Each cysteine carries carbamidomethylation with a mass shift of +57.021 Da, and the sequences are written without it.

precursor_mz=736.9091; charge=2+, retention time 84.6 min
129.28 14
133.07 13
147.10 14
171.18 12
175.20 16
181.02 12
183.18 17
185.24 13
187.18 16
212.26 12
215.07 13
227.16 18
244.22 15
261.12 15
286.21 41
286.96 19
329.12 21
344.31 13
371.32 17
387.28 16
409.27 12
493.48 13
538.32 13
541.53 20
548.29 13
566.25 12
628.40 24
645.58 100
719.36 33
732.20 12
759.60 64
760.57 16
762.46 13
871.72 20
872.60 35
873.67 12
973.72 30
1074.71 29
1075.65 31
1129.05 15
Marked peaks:
m/z 171.18: b2
m/z 175.20: y1
m/z 286.21: b3
m/z 371.32: a4
m/z 548.29: y4
m/z 628.40: y5-17
m/z 645.58: y5
m/z 759.60: y6
m/z 760.57: y6 iso1
m/z 872.60: y7
m/z 873.67: y7 iso1
m/z 973.72: y8
m/z 1074.71: y9
Rank 1: LGDLTTINPPYLR
Probability: 0.99
Modifications: none; Monoisotopic mass: 1471.8035 Da; Mass error: +0.1 ppm; Share of listed intensity explained: 48%; Cleavages seen: 9 of 12; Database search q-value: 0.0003; Taxon: Deinococcus radiodurans

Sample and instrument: Digestion of the proteins employed trypsin. MS/MS fragmentation: HCD. Fragment m/z values are accurate only to about 0.5.